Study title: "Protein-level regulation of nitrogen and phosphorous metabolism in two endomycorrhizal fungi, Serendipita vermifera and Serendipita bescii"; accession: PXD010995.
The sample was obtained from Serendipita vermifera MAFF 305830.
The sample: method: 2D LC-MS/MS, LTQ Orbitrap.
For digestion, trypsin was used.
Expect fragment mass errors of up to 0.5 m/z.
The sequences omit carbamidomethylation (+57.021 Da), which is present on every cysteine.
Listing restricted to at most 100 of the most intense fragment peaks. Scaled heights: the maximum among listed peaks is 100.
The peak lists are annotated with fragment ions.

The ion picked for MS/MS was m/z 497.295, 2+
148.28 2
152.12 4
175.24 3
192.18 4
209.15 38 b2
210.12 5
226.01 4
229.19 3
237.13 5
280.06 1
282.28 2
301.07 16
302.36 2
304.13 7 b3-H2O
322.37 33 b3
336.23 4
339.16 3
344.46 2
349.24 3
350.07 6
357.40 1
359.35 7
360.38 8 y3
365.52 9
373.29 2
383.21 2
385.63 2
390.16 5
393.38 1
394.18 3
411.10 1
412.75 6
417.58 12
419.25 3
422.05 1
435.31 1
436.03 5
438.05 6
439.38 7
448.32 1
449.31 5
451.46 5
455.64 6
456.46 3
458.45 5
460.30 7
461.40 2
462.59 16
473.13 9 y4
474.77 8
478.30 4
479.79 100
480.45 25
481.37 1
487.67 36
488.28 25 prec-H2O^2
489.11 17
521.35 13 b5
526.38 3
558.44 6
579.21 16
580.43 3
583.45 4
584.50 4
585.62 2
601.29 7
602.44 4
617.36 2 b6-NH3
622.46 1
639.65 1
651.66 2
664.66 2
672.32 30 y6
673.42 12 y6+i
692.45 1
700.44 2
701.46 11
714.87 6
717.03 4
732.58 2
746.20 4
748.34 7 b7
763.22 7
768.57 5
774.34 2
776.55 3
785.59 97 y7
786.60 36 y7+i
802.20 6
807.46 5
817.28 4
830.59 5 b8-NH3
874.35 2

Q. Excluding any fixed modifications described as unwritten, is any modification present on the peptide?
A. No, none to report.

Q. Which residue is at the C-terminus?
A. Residue: lysine (K).

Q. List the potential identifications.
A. AHLAQLNVK
Confidence: 0.99

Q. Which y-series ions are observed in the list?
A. y3, y4, y6 and y7.

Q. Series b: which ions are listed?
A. b2, b3, b5 and b7.